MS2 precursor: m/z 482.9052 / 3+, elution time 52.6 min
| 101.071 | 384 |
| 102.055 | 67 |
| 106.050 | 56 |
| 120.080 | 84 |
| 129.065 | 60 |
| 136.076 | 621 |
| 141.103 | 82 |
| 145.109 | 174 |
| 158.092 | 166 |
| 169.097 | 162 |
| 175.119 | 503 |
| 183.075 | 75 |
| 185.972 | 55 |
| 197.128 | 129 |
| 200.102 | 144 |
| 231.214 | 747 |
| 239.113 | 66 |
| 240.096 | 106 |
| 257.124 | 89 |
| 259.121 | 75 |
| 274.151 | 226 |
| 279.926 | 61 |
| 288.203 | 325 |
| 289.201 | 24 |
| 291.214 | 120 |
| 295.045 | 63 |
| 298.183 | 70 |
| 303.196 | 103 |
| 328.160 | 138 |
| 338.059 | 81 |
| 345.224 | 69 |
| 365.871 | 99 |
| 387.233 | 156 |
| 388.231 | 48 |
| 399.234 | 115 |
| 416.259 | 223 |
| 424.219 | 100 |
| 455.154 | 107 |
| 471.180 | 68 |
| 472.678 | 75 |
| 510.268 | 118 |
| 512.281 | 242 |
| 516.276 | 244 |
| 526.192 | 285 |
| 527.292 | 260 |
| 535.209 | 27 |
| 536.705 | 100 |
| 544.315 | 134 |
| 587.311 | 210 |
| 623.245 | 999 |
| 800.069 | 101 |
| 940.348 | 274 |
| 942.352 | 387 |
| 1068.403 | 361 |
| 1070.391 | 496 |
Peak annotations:
175.119  y1 +R
455.154  y3 +MC(mmts)
526.192  y4 +A
623.245  y5 +P
200.102  b2 +AQ
328.160  b3 +Q
512.281  b5 +LA
158.092  y1-NH3
183.075  b2-NH3
424.219  b4-NH3
101.071  Imm-Q
Sequence: AQQLAAQLPAMC(mmts)R, probability 99%
Modifications: methylthio (MMTS) blocking on C12
Share of listed intensity explained: 30%
Precursor neutral mass: 1445.694 Da
Order taken from the database: A1-Q2, L4-A5, A6-L8, M11-C12

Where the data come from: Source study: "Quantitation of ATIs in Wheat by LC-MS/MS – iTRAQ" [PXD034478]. The study's record names Triticum aestivum and Triticum turgidum subsp. durum. The sample: material: wholemeal flour (grain); extract: total extractable protein (50% 1-propanol, Tris-HCl, DTT), tryptic peptides; itraq mix: control cultivar (114, 116) and ATI-silenced line (115, 117). Digestion was done with trypsin. The instrument used was Q Exactive HF.